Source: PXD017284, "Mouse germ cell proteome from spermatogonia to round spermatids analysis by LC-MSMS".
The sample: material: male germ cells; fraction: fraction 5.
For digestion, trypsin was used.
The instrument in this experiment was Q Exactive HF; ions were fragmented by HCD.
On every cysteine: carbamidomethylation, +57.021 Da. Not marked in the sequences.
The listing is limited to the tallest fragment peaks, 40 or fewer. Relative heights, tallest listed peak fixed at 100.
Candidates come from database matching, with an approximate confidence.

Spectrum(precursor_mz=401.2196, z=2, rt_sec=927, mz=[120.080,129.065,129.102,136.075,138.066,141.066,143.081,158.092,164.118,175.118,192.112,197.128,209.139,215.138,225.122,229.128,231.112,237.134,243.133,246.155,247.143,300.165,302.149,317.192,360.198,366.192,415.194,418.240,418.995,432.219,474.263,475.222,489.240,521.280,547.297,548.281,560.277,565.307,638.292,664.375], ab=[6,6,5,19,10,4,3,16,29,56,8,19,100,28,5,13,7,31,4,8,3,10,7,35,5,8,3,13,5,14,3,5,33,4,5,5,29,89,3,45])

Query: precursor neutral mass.
Result 800.425 Da; calc: (m/z − 1.00728) × 2.

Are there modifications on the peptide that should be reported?
No, none.

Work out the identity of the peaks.
- y1, 175.118
- y2, 246.155
- y3, 317.192
- y4, 418.240
- y5, 565.307
- y6, 664.375
- b2, 237.134
- y1-NH3, 158.092
- y2-NH3, 229.128
- y3-NH3, 300.165
- y5-H2O, 547.297
- y5-NH3, 548.281
- b3-H2O, 366.192
- a2, 209.139
- internal-AA, 143.081
- internal-VF, 247.143
- F immonium, 120.080

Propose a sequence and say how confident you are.
HVFTAAR
Match probability: 99%